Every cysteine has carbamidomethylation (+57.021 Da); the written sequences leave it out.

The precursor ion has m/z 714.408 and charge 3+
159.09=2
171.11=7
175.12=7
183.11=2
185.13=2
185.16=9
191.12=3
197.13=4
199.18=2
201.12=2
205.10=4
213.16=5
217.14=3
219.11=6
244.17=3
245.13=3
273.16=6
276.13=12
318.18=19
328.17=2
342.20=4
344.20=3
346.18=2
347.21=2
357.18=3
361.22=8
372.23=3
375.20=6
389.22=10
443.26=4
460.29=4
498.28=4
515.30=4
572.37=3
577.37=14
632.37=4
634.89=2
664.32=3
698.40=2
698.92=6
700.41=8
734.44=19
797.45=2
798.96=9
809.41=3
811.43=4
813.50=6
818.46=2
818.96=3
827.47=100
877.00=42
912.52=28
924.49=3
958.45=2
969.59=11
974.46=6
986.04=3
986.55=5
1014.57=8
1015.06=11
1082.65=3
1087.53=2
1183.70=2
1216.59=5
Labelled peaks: 175.12 -> y1 | 515.30 -> y4 | 577.37 -> y10++ | 634.89 -> y11++ | 698.92 -> y12++ | 734.44 -> y13++ | 798.96 -> y14++ | 827.47 -> y15++ | 877.00 -> y16++ | 912.52 -> y17++ | 1014.57 -> y19++ | 171.11 -> b2 | 318.18 -> b3 | 389.22 -> b4 | 498.28 -> y4-NH3 | 698.40 -> y6-NH3 | 818.46 -> y15-H2O++ | 818.96 -> y15-NH3++ | 361.22 -> a4 | 183.11 -> int. VT-H2O | 185.16 -> int. IV-CO | 191.12 -> int. FA-CO | 197.13 -> int. VP | 201.12 -> int. VT | 205.10 -> int. GF | 213.16 -> int. IV | 219.11 -> int. FA | 276.13 -> int. GFA | 342.20 -> int. DLL | 357.18 -> int. QDL | 375.20 -> int. GFAV | 1015.06 -> y19++ isotope
Candidate sequences:
1) LGFAVGEAQDLLIVTVPSRR [0.99]
Molecular formula: C96H161N27O28
Calculated mass: 2140.2004 Da
Bond coverage: 12 of 19
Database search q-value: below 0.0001
Order not shown by the fragments: L11-V16, P17-R19

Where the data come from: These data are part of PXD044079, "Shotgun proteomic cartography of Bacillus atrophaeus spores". Taxonomy: Bacillus atrophaeus ATCC 9372. enzyme=trypsin. The peptides were measured on Q Exactive HF.